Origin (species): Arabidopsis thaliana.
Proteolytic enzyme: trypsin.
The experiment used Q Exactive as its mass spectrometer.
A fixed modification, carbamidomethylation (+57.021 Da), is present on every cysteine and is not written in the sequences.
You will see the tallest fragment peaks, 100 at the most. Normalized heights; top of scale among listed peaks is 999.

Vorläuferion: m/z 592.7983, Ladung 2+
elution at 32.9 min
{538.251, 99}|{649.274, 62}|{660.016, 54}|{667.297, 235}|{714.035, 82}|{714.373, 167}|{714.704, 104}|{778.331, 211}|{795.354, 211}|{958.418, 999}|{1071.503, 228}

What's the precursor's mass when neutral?
It comes to 1183.582 Da, via (m/z − 1.00728) × 2.

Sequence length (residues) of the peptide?
Residues: 9.

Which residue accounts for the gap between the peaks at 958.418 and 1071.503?
For a gap of 113.085, the match is leucine or isoleucine (L/I), with residue mass 113.084.

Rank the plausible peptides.
LLYQEEFDK (0.99)

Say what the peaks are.
y4: 538.251
y5: 667.297
y6-NH3: 778.331
y6: 795.354
y7: 958.418
y8: 1071.503

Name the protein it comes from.
Ferredoxin--NADP reductase, leaf isozyme 2, chloroplastic (LFNR2, Q8W493), residues 265 to 273 (shared; other genes: 2).